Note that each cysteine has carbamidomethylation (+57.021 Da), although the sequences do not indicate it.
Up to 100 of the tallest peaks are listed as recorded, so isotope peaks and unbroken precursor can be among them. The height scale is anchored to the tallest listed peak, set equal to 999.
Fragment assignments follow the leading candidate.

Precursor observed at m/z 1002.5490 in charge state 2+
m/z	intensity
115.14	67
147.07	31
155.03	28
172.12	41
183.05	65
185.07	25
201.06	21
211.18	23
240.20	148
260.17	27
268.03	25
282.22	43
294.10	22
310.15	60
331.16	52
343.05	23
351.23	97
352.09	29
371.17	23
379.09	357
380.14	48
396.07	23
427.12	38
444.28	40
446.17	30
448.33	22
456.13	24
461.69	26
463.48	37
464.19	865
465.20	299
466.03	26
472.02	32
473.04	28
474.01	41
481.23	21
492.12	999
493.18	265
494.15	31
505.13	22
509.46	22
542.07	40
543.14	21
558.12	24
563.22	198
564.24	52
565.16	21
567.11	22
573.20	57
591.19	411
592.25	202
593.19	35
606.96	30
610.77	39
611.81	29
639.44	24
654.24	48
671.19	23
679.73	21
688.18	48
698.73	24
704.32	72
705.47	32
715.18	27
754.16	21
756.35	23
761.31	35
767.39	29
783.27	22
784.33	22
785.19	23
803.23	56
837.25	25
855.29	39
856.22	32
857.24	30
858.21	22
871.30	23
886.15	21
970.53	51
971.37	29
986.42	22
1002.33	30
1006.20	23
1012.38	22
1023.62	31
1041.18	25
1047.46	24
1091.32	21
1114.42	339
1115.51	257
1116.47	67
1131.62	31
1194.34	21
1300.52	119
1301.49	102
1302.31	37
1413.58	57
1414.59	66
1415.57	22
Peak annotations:
147.07,y1 +K
260.17,y2 +L
331.16,y3 +A
444.28,y4 +L
688.18,y6 +DE
803.23,y7 +D
1114.42,y10 +PTL
1300.52,y12 +GE
379.09,b4
492.12,b5 +L
591.19,b6 +V
704.32,b7 +L
761.31,b8 +G
427.12,y4-NH3
671.19,y6-NH3
1414.59,b14-NH3
464.19,a5
563.22,a6
380.14,b4 iso1
493.18,b5 iso1
592.25,b6 iso1
705.47,b7 iso1
1115.51,y10 iso1
1301.49,y12 iso1
1415.57,b14-NH3 iso1
Peptide: [Gln->pyro-Glu]-QLGPLVLGEPTLDDELALK - confident, 99%
Calculated monoisotopic mass: 2003.0827 Da
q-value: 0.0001
Order not shown by the fragments: Q1-P4, P10-L12, D14-E15

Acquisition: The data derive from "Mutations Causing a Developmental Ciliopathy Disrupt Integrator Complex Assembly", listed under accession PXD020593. The study covers Drosophila melanogaster and Homo sapiens. The study identifies INTS13 germline variants in families with an oral-facial-digital ciliopathy and tests how they affect Integrator complex assembly. These runs are affinity pull-downs from nuclear extracts of S2 cells expressing tagged wild-type INTS13, the two patient-derived INTS13 variants, or INTS15, compared with control pull-downs, to identify co-purifying Integrator subunits. The sample: strain: S2. Digestion of the proteins employed trypsin. The instrument in this experiment was Orbitrap Fusion. Fragment masses are of low resolution, good to about 0.5 m/z.